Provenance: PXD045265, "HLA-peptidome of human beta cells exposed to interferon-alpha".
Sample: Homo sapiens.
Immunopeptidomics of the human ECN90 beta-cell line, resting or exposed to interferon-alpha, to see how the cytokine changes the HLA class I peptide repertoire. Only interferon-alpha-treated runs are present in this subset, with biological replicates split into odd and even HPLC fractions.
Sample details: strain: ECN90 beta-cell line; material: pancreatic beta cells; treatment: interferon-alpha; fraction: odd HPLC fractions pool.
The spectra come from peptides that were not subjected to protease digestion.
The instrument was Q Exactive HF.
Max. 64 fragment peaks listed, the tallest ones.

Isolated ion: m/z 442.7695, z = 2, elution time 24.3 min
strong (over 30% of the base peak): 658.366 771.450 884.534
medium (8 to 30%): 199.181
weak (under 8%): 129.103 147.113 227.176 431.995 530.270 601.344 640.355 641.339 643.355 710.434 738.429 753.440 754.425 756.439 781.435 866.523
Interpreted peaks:
147.113,y1
601.344,y6
658.366,y7
771.450,y8
227.176,b2
738.429,b8
129.103,y1-H2O
640.355,y7-H2O
641.339,y7-NH3
753.440,y8-H2O
754.425,y8-NH3
199.181,a2
710.434,a8
884.534,precursor
Potential peptides:
#1 IIGPRGSGK	99%
Formula: C38H69N13O11
Theoretical neutral mass: 883.5240 Da
Precursor error: +0.6 ppm
Matched intensity: 94%
Bond coverage: 4 of 8
From protein: Origin recognition complex subunit 4 (ORC4, O43929)
Location: 65-73
Species: Homo sapiens
Measured neutral mass: 883.524 Da